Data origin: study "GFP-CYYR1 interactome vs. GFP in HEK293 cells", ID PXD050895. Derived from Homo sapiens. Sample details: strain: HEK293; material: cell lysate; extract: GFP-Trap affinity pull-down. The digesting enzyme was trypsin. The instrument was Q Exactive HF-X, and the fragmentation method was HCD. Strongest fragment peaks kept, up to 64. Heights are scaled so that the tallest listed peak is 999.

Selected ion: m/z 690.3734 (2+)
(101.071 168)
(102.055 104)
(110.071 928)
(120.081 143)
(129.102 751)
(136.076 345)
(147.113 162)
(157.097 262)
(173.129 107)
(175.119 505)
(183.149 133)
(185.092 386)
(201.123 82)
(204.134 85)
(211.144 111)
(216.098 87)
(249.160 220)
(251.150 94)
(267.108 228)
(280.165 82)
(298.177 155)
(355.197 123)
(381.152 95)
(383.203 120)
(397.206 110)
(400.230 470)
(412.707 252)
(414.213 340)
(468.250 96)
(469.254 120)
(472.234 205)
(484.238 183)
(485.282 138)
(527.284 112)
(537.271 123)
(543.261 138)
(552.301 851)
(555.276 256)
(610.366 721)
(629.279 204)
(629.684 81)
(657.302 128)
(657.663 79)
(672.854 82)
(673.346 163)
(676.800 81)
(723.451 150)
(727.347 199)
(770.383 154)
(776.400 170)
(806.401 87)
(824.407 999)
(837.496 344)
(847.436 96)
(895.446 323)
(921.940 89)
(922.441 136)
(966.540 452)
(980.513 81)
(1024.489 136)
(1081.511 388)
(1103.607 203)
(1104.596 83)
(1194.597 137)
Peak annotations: [(110.071, "immonium H"), (552.301, "y9++"), (610.366, "y5+"), (175.119, "y1+"), (400.230, "y3+"), (966.540, "y8+"), (136.076, "immonium Y"), (837.496, "y7+"), (414.213, "b3+"), (267.108, "int. HE"), (249.160, "a2+"), (1103.607, "y9+"), (101.071, "immonium Q"), (770.383, "b6+"), (723.451, "y6+"), (543.261, "b4+"), (183.149, "int. LP-CO"), (657.302, "b5+"), (383.203, "y3-NH3+"), (211.144, "int. LP"), (102.055, "immonium E"), (381.152, "int. HEN"), (251.150, "int. LH"), (980.513, "b8+")]
Match: YLHENLPIPQR (confidence 0.99)
Formula: C63H98N18O17 | Theoretical neutral mass: 1378.7357 Da | Precursor mass error: -2.5 ppm | Matched intensity: 48% | Backbone bonds with an ion: 7 of 10 | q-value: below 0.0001 | Source protein: Delta-1-pyrroline-5-carboxylate synthase (ALDH18A1, P54886) | Residues: 782-792 | Residues the ladder does not order: Y1-L2, P7-I8, P9-Q10